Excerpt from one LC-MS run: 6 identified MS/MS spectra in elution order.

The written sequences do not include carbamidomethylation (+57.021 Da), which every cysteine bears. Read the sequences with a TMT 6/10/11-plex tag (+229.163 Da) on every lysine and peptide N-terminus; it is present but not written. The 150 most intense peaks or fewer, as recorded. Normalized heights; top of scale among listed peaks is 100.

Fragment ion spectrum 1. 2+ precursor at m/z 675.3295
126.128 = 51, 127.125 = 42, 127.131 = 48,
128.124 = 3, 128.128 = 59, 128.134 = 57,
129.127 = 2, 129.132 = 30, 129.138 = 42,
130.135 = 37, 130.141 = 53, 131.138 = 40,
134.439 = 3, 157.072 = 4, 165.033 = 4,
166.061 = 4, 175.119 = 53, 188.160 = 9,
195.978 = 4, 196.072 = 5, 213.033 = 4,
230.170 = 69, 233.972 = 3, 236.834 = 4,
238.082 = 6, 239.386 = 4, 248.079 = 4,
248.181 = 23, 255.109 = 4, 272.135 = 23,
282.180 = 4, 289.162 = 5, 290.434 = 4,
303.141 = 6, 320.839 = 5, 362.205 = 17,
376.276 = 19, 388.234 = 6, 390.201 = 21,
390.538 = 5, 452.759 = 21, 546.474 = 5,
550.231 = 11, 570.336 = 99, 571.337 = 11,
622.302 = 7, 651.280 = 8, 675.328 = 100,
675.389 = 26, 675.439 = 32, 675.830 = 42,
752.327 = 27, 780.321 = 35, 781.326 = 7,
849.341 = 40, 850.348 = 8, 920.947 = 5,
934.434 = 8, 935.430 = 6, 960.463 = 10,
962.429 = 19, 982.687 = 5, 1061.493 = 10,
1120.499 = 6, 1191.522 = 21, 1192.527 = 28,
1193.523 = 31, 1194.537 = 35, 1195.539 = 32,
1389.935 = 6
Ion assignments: y(1) 175.119; y(2) 289.162; y(3) 388.234; y(5) 570.336; y(8) 960.463; b(1) 390.201; b(2) 550.231; b(3) 651.280; b(4) 780.321; b(5) 849.341; b(6) 962.429; b(7) 1061.493; y(2)-NH3 272.135; a(1) 362.205; a(4) 752.327; a(6) 934.434; prec²⁺ 675.328; int(S(-18.01)LV) 282.180; cleaved tag 230.170; reporter ion 126.128; reporter ion 127.125; reporter ion 127.131; reporter ion 128.124; reporter ion 128.128; reporter ion 128.134; reporter ion 129.127; reporter ion 129.132; reporter ion 129.138; reporter ion 130.135; reporter ion 130.141; reporter ion 131.138; y(5) 13C 571.337; prec²⁺ 13C 675.830; b(4) 13C 781.326; b(5) 13C 850.348; a(6) 13C 935.430
Assignment: CCTES(-18.01)LVNR (90%)

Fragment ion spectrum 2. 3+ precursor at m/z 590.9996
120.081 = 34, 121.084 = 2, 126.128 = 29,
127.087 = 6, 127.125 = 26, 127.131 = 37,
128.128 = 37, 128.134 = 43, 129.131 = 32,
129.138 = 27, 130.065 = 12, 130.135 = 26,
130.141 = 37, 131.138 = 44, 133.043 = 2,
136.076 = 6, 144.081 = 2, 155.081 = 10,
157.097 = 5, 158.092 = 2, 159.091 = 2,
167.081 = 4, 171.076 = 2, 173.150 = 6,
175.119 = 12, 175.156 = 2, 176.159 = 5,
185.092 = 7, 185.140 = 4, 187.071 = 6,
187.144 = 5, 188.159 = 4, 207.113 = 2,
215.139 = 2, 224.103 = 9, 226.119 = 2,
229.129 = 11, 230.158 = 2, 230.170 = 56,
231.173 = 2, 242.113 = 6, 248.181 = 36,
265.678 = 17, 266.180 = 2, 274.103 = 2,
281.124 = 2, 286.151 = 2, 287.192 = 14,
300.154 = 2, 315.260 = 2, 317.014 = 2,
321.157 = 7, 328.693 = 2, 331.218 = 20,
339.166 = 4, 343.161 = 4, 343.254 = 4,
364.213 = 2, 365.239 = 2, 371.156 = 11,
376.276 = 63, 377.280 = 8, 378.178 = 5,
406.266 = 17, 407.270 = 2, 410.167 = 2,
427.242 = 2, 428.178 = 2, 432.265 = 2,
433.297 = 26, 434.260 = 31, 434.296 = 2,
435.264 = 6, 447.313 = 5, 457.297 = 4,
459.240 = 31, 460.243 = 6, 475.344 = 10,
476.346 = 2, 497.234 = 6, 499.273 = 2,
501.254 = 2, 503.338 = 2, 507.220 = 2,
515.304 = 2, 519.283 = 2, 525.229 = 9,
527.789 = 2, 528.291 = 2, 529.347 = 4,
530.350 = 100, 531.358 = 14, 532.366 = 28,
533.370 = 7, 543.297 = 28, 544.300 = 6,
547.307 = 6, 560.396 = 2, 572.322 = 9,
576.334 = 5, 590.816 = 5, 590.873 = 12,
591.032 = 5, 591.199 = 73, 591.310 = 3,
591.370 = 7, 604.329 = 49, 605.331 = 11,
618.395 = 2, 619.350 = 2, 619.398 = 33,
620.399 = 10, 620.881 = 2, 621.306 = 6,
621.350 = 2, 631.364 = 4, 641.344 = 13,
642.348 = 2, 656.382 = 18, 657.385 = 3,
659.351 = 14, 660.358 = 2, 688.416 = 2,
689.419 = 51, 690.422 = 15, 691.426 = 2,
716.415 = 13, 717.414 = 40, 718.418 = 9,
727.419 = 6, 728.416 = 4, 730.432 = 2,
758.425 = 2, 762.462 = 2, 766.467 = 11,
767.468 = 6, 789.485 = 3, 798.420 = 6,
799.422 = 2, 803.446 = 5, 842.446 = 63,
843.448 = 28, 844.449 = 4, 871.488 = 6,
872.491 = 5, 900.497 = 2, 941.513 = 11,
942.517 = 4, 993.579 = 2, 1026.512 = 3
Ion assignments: y(1) 376.276; y(2) 433.297; y(3) 530.350; y(3)²⁺ 265.678; y(5) 716.415; y(6) 803.446; y(7) 900.497; y(9)²⁺ 527.789; b(1) 287.192; b(2) 434.260; b(3) 547.307; b(4) 604.329; b(5) 717.414; b(7) 871.488; a(2) 406.266; a(4) 576.334; a(5) 689.419; int(GPS-H2O) 224.103; int(GPS) 242.113; int(SGE) 274.103; int(PGPS) 339.166; int(PSGE) 371.156; int(PGPSGE) 525.229; imm F 120.081; cleaved tag 230.170; reporter ion 126.128; reporter ion 127.125; reporter ion 127.131; reporter ion 128.128; reporter ion 128.134; reporter ion 129.131; reporter ion 129.138; reporter ion 130.135; reporter ion 130.141; reporter ion 131.138; imm F 13C 121.084; cleaved tag 13C 231.173; y(3)²⁺ 13C 266.180; y(1) 13C 377.280; a(2) 13C 407.270; b(2) 13C 435.264; y(9)²⁺ 13C 528.291; y(3) 13C 531.358; b(4) 13C 605.331; a(5) 13C 690.422; a(5) 13C2 691.426; b(5) 13C 718.418; b(7) 13C 872.491
Assignment: GFP(+15.99)GLPGPSGEPGK (90%)

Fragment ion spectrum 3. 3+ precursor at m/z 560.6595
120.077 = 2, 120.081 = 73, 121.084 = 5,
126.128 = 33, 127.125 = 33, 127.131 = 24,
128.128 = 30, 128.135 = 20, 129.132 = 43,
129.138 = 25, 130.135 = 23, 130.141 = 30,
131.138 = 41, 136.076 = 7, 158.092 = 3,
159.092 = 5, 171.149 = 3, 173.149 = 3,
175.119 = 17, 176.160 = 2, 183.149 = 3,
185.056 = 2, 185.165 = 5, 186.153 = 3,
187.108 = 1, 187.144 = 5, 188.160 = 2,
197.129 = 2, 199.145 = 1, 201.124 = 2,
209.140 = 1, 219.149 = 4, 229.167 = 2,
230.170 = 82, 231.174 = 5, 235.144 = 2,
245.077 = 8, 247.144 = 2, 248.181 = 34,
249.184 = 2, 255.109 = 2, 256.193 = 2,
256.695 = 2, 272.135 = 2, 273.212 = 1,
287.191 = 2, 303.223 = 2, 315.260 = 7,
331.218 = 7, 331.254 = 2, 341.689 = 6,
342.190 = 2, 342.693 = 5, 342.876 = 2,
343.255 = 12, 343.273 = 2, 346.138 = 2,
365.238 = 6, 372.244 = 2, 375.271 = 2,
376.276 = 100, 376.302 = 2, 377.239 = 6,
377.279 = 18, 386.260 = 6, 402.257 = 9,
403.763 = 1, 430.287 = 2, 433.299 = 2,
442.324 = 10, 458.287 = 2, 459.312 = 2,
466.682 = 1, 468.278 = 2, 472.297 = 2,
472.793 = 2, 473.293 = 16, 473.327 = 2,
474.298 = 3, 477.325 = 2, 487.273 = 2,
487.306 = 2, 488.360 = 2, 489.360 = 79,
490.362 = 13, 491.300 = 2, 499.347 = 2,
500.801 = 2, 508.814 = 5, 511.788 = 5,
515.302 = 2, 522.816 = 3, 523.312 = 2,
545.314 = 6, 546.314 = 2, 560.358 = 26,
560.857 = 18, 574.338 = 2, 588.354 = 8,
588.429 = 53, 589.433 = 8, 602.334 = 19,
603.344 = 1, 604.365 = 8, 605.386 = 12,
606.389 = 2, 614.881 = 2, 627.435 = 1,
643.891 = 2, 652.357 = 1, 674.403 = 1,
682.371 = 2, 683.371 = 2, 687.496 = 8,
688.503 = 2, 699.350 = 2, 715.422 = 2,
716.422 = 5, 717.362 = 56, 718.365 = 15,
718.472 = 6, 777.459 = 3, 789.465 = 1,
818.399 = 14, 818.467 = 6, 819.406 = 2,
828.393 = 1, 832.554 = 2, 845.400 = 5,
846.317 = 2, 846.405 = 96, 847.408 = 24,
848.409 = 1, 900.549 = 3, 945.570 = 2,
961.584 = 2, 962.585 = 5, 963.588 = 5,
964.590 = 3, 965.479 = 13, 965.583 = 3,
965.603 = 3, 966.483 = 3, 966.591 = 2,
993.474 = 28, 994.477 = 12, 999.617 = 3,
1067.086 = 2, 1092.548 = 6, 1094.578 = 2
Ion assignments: y(1) 376.276; y(2) 489.360; y(3) 588.429; y(4) 687.496; b(1) 331.218; b(2) 402.257; b(3) 473.293; b(4) 602.334; b(5) 717.362; b(6) 846.405; b(7) 993.474; b(8) 1092.548; b(5)-H2O 699.350; b(6)-H2O 828.393; a(1) 303.223; a(4) 574.338; a(7) 965.479; int(VV-CO) 171.149; int(VV) 199.145; int(FV-CO) 219.149; int(EN(+0.98)) 245.077; int(FV) 247.144; imm F 120.081; cleaved tag 230.170; reporter ion 126.128; reporter ion 127.125; reporter ion 127.131; reporter ion 128.128; reporter ion 128.135; reporter ion 129.132; reporter ion 129.138; reporter ion 130.135; reporter ion 130.141; reporter ion 131.138; imm F 13C 121.084; cleaved tag 13C 231.174; y(1) 13C 377.279; b(3) 13C 474.298; y(2) 13C 490.362; y(3) 13C 589.433; y(4) 13C 688.503; b(5) 13C 718.365; b(6) 13C 847.408; b(6) 13C2 848.409; a(7) 13C 966.483; b(7) 13C 994.477
Assignment: TAAEN(+0.98)EFVVLK (99%)

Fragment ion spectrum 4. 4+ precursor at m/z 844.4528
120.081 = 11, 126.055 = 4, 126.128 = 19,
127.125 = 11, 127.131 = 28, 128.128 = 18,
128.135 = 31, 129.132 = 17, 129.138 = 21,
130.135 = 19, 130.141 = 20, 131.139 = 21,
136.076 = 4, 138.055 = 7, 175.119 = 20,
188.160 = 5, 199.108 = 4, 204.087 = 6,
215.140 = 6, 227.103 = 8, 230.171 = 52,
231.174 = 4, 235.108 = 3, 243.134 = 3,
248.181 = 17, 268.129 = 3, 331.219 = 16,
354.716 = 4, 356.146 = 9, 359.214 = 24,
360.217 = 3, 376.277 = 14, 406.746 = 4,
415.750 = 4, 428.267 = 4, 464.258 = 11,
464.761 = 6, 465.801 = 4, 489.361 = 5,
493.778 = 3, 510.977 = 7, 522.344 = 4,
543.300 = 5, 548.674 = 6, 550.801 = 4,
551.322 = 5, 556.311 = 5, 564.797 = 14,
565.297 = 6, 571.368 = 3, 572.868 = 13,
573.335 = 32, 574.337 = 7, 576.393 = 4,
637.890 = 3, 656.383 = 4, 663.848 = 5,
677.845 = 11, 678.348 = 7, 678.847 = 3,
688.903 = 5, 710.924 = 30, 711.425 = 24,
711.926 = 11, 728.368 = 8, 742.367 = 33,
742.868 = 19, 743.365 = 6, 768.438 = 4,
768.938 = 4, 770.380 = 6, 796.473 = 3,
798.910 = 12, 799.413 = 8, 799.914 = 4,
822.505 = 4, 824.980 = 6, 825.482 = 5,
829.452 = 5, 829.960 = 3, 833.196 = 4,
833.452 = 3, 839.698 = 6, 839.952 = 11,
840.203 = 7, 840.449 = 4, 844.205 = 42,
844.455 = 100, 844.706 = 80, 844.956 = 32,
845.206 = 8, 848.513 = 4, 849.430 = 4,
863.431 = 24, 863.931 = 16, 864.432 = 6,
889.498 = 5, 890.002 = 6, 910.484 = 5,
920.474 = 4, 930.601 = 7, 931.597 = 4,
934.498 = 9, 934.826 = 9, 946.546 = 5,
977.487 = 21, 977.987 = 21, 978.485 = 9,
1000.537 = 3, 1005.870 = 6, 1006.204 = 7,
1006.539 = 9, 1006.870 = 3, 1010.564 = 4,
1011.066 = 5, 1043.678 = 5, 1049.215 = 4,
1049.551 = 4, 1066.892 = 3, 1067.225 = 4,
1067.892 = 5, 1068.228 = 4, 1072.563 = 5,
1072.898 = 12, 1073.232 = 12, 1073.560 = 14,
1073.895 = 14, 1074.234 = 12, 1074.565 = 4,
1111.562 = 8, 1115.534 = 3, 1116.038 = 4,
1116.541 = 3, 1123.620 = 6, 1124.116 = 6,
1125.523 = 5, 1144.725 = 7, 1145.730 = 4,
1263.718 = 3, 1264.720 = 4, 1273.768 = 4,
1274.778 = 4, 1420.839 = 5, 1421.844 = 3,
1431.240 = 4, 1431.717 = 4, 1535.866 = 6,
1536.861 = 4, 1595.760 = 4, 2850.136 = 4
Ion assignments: y(1) 175.119; y(5) 573.335; y(6) 930.601; y(6)²⁺ 465.801; y(7) 1043.678; y(7)²⁺ 522.344; y(8) 1144.725; y(8)²⁺ 572.868; y(9) 1273.768; y(10) 1420.839; y(10)²⁺ 710.924; y(11) 1535.866; y(11)²⁺ 768.438; y(12)²⁺ 824.980; y(13)²⁺ 889.498; y(15)²⁺ 1010.564; y(17)²⁺ 1123.620; y(24)³⁺ 1005.870; b(1) 359.214; b(3) 543.300; b(4) 656.383; b(5)²⁺ 406.746; b(6)²⁺ 464.258; b(8)²⁺ 564.797; b(10)²⁺ 677.845; b(11)²⁺ 742.367; b(12)²⁺ 798.910; b(13)²⁺ 863.431; b(15)²⁺ 977.487; b(17)²⁺ 1115.534; b(20)³⁺ 934.498; y(5)-NH3 556.311; b(6)-NH3 910.484; b(8)-NH3 1111.562; a(1) 331.219; a(2) 428.267; prec-H2O⁴⁺ 839.698; prec-NH3⁴⁺ 839.952; prec⁴⁺ 844.205; int(PE-CO) 199.108; int(TL) 215.140; int(PE) 227.103; int(EI) 243.134; int(PEE) 356.146; imm F 120.081; cleaved tag 230.171; reporter ion 126.128; reporter ion 127.125; reporter ion 127.131; reporter ion 128.128; reporter ion 128.135; reporter ion 129.132; reporter ion 129.138; reporter ion 130.135; reporter ion 130.141; reporter ion 131.139; cleaved tag 13C 231.174; b(1) 13C 360.217; b(6)²⁺ 13C 464.761; b(8)²⁺ 13C 565.297; y(5) 13C 574.337; b(10)²⁺ 13C 678.348; b(10)²⁺ 13C2 678.847; y(10)²⁺ 13C 711.425; y(10)²⁺ 13C2 711.926; b(11)²⁺ 13C 742.868; b(11)²⁺ 13C2 743.365; y(11)²⁺ 13C 768.938; b(12)²⁺ 13C 799.413; b(12)²⁺ 13C2 799.914; y(12)²⁺ 13C 825.482; prec-NH3⁴⁺ 13C 840.203; prec-NH3⁴⁺ 13C2 840.449; prec⁴⁺ 13C 844.455; prec⁴⁺ 13C2 844.706; prec⁴⁺ 13C3 844.956; b(13)²⁺ 13C 863.931; b(13)²⁺ 13C2 864.432; y(13)²⁺ 13C 890.002; y(6) 13C 931.597; b(20)³⁺ 13C 934.826; b(15)²⁺ 13C 977.987; b(15)²⁺ 13C2 978.485; y(24)³⁺ 13C 1006.204; y(24)³⁺ 13C2 1006.539; y(24)³⁺ 13C3 1006.870; y(15)²⁺ 13C 1011.066; b(17)²⁺ 13C 1116.038; b(17)²⁺ 13C2 1116.541; y(17)²⁺ 13C 1124.116; y(8) 13C 1145.730; y(9) 13C 1274.778; y(10) 13C 1421.844; y(11) 13C 1536.861
Assignment: EPSLRDSNPEEIEIDFETLKPSTLR selected as M+1 (99%)

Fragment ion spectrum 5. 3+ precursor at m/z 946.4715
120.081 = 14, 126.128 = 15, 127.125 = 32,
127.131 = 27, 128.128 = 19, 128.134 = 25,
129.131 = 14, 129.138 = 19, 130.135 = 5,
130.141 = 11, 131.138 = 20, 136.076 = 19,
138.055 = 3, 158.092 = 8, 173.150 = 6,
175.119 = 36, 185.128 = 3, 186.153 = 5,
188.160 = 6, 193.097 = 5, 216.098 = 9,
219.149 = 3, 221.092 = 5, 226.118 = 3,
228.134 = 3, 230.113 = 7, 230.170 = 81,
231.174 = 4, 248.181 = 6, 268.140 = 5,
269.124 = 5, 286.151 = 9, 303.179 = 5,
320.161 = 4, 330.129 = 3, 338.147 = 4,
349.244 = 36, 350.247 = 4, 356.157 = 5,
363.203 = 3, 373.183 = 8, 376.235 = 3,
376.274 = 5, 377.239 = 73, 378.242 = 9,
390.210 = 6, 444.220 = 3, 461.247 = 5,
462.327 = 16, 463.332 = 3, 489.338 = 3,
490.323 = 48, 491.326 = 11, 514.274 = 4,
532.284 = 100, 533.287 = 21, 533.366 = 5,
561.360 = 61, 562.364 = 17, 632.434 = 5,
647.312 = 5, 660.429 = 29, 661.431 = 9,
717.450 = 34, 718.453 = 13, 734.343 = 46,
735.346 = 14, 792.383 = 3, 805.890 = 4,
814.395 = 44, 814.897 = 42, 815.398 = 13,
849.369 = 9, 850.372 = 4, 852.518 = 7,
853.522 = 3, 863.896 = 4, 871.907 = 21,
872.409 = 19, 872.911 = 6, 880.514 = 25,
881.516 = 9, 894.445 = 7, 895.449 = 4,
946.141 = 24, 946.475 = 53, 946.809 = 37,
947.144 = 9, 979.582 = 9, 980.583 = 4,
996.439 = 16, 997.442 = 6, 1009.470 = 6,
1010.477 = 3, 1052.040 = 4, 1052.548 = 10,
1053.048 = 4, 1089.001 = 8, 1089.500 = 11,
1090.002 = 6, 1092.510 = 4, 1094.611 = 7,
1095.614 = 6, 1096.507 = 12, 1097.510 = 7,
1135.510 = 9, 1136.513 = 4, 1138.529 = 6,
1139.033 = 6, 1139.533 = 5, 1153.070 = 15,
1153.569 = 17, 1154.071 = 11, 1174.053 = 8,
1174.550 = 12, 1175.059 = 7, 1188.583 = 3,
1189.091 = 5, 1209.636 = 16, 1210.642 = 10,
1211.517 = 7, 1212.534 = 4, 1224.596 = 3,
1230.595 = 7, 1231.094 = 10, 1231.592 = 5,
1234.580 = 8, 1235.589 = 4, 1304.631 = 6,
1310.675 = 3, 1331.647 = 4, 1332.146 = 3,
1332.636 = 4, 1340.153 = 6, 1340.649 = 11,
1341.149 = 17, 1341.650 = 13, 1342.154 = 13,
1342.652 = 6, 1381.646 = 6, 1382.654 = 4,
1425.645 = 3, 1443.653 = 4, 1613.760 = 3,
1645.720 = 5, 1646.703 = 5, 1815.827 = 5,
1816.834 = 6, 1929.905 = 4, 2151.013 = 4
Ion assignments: y(1) 175.119; y(2) 303.179; y(3) 390.210; y(4) 461.247; y(5) 532.284; y(6) 647.312; y(7) 734.343; y(8) 849.369; y(9) 996.439; y(14)²⁺ 814.395; y(15)²⁺ 871.907; y(19)²⁺ 1089.001; y(20)²⁺ 1138.529; y(21)²⁺ 1174.053; y(22)²⁺ 1230.595; b(1) 377.239; b(2) 490.323; b(3) 561.360; b(4) 660.429; b(5) 717.450; b(6) 880.514; b(7) 979.582; b(8) 1094.611; b(9) 1209.636; b(10) 1310.675; b(16)²⁺ 1052.040; b(18)²⁺ 1153.070; b(19)²⁺ 1188.583; b(22)²⁺ 1331.647; y(1)-NH3 158.092; y(2)-NH3 286.151; y(3)-NH3 373.183; y(4)-NH3 444.220; y(5)-H2O 514.274; y(10)-NH3 1135.510; y(11)-NH3 1234.580; y(12)-NH3 1381.646; a(1) 349.244; a(2) 462.327; a(3) 533.366; a(4) 632.434; a(6) 852.518; prec³⁺ 946.141; int(IA) 185.128; int(GY-CO) 193.097; int(SQ) 216.098; int(GY) 221.092; int(AVG) 228.134; int(TQ) 230.113; int(VGY) 320.161; int(VDD) 330.129; imm F 120.081; imm Y 136.076; cleaved tag 230.170; reporter ion 126.128; reporter ion 127.125; reporter ion 127.131; reporter ion 128.128; reporter ion 128.134; reporter ion 129.131; reporter ion 129.138; reporter ion 130.135; reporter ion 130.141; reporter ion 131.138; cleaved tag 13C 231.174; a(1) 13C 350.247; b(1) 13C 378.242; a(2) 13C 463.332; b(2) 13C 491.326; y(5) 13C 533.287; b(3) 13C 562.364; b(4) 13C 661.431; b(5) 13C 718.453; y(7) 13C 735.346; y(14)²⁺ 13C 814.897; y(14)²⁺ 13C2 815.398; y(8) 13C 850.372; a(6) 13C 853.522; y(15)²⁺ 13C 872.409; y(15)²⁺ 13C2 872.911; b(6) 13C 881.516; prec³⁺ 13C 946.475; prec³⁺ 13C2 946.809; prec³⁺ 13C3 947.144; b(7) 13C 980.583; y(9) 13C 997.442; b(16)²⁺ 13C 1052.548; b(16)²⁺ 13C2 1053.048; y(19)²⁺ 13C 1089.500; y(19)²⁺ 13C2 1090.002; b(8) 13C 1095.614; y(10)-NH3 13C 1136.513; y(20)²⁺ 13C 1139.033; y(20)²⁺ 13C2 1139.533; b(18)²⁺ 13C 1153.569; b(18)²⁺ 13C2 1154.071; y(21)²⁺ 13C 1174.550; y(21)²⁺ 13C2 1175.059; b(19)²⁺ 13C 1189.091; b(9) 13C 1210.642; y(22)²⁺ 13C 1231.094; y(22)²⁺ 13C2 1231.592; y(11)-NH3 13C 1235.589; b(22)²⁺ 13C 1332.146; b(22)²⁺ 13C2 1332.636; y(12)-NH3 13C 1382.654
Assignment: FIAVGYVDDTQFVRFDSDAASQR selected as M+1 (99%)

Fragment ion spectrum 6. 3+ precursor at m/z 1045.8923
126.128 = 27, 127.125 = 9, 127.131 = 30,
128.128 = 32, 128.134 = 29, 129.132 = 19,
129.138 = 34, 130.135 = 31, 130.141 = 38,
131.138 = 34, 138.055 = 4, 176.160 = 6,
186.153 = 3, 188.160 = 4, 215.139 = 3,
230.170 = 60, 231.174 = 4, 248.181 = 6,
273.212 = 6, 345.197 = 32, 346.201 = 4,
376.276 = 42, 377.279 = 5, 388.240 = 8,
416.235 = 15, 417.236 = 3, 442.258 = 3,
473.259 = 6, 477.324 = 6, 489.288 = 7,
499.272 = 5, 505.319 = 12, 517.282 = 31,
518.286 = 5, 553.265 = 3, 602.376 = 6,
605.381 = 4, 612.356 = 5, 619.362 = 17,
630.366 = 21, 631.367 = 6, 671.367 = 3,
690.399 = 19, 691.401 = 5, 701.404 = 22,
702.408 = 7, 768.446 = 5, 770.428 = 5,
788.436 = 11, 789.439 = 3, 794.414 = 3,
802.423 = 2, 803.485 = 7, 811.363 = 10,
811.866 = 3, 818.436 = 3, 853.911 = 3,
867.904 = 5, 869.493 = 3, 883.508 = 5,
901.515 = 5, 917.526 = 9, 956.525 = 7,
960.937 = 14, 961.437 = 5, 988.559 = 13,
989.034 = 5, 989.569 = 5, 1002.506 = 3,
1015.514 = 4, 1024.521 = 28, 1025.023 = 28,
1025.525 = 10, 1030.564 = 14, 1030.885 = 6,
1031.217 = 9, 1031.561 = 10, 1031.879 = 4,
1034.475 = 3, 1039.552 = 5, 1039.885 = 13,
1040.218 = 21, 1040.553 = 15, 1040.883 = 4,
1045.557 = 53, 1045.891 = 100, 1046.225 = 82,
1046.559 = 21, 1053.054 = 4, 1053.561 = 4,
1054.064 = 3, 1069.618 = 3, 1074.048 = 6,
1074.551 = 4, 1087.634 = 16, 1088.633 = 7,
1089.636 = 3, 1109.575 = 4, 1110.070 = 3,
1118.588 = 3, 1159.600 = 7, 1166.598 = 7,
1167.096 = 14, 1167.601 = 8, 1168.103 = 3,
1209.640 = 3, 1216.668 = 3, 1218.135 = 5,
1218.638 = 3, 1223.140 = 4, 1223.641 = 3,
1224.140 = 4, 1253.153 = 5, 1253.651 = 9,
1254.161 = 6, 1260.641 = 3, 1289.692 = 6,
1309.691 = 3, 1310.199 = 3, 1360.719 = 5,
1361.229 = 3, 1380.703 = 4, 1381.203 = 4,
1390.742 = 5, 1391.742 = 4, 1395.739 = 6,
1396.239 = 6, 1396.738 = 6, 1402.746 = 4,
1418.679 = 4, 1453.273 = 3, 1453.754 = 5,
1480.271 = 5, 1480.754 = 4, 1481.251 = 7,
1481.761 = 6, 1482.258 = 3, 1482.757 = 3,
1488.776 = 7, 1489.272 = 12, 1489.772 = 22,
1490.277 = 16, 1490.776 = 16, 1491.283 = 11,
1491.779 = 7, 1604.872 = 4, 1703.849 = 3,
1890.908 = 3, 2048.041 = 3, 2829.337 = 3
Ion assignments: y(1) 376.276; y(2) 505.319; y(3) 619.362; y(4) 690.399; y(5) 803.485; y(6) 917.526; y(7) 988.559; y(8) 1087.634; y(10) 1289.692; y(11) 1390.742; y(13) 1604.872; y(17)²⁺ 1053.054; y(21)²⁺ 1253.153; y(22)²⁺ 1309.691; y(24)²⁺ 1395.739; b(1) 345.197; b(2) 416.235; b(3) 517.282; b(4) 630.366; b(5) 701.404; b(6) 788.436; b(7) 901.515; b(8) 1030.564; b(9) 1159.600; b(17) 2048.041; b(17)²⁺ 1024.521; b(18)²⁺ 1074.048; b(19)²⁺ 1109.575; b(20)²⁺ 1166.598; b(21)²⁺ 1223.140; y(8)-H2O 1069.618; b(3)-H2O 499.272; b(4)-H2O 612.356; b(6)-H2O 770.428; b(7)-H2O 883.508; b(17)-H2O²⁺ 1015.514; a(2) 388.240; a(3) 489.288; a(4) 602.376; prec-H2O³⁺ 1039.552; prec-NH3³⁺ 1039.885; prec³⁺ 1045.557; int(TI) 215.139; cleaved tag 230.170; reporter ion 126.128; reporter ion 127.125; reporter ion 127.131; reporter ion 128.128; reporter ion 128.134; reporter ion 129.132; reporter ion 129.138; reporter ion 130.135; reporter ion 130.141; reporter ion 131.138; cleaved tag 13C 231.174; b(1) 13C 346.201; y(1) 13C 377.279; b(2) 13C 417.236; b(3) 13C 518.286; b(4) 13C 631.367; y(4) 13C 691.401; b(5) 13C 702.408; b(6) 13C 789.439; y(7) 13C 989.569; b(17)²⁺ 13C 1025.023; b(17)²⁺ 13C2 1025.525; b(8) 13C 1031.561; prec-NH3³⁺ 13C 1040.218; prec-NH3³⁺ 13C2 1040.553; prec-NH3³⁺ 13C3 1040.883; prec³⁺ 13C 1045.891; prec³⁺ 13C2 1046.225; prec³⁺ 13C3 1046.559; y(17)²⁺ 13C 1053.561; y(17)²⁺ 13C2 1054.064; b(18)²⁺ 13C 1074.551; y(8) 13C 1088.633; y(8) 13C2 1089.636; b(19)²⁺ 13C 1110.070; b(20)²⁺ 13C 1167.096; b(20)²⁺ 13C2 1167.601; b(20)²⁺ 13C3 1168.103; b(21)²⁺ 13C 1223.641; b(21)²⁺ 13C2 1224.140; y(21)²⁺ 13C 1253.651; y(21)²⁺ 13C2 1254.161; y(22)²⁺ 13C 1310.199; y(11) 13C 1391.742; y(24)²⁺ 13C 1396.239; y(24)²⁺ 13C2 1396.738
Assignment: DATIASLEETNRTLTSDVANLANEK selected as M+1 (99%)

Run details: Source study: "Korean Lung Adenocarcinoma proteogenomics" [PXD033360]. The biological source of the sample is Homo sapiens. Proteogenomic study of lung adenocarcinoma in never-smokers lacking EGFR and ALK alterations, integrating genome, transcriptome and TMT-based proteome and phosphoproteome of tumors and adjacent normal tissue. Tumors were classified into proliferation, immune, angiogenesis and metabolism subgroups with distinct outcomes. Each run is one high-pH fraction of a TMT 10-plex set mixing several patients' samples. Recorded for this sample: material: lung tissue; clinical group: never-smoker lung adenocarcinoma without EGFR or ALK alteration; extract: tryptic peptides, high-pH reversed-phase fraction, global proteome; fraction: 6. Proteins were cut into peptides with trypsin. Instrument and fragmentation method: Q Exactive, HCD.